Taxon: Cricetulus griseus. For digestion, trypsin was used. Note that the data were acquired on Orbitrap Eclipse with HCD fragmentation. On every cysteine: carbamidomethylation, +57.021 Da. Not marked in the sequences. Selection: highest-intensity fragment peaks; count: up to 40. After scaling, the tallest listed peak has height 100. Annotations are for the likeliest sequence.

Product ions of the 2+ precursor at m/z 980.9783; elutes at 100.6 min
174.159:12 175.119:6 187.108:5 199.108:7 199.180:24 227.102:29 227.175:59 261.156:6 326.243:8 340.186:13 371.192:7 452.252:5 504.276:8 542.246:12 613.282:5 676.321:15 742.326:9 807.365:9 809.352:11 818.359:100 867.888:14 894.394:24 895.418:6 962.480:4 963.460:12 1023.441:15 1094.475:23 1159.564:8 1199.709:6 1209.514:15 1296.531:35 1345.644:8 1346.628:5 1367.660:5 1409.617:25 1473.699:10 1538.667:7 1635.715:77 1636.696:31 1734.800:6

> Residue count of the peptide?
Number of residues: 18.

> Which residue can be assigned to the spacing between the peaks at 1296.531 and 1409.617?
The separation is 113.086, consistent with leucine or isoleucine (L/I) at residue mass 113.084.

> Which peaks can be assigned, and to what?
175.12 is y1, 504.28 is y4, 676.32 is y6, 807.37 is y7, 894.39 is y8, 1023.44 is y9, 1094.48 is y10, 1209.51 is y11, 1296.53 is y12, 1409.62 is y13, 1538.67 is y14, 1635.72 is y15, 818.36 is y15++, 1734.80 is y16, 867.89 is y16++, 227.18 is b2, 326.24 is b3, 809.35 is y15-H2O++, 199.18 is a2, 199.11 is internal PE-CO, 227.10 is internal PE, 340.19 is internal PEL, 542.25 is internal PELSD, 613.28 is internal PELSDA

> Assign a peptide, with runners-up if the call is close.
LLVPELSDAESMGDETVR
Confidence: almost certain

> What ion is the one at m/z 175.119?
The ion at m/z 175.119 is y1, corresponding to the last residue (R), charge 1+.

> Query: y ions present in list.
y1, y4, y6, y7, y8, y9, y10, y11, y12, y13, y14, y15 and y16.

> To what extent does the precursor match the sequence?
The expected m/z is 980.9802, making the error -2.0 ppm.

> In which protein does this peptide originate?
PIH1 domain-containing protein 1 (Pih1d1, A0A9J7H1J7), residues 6 to 23.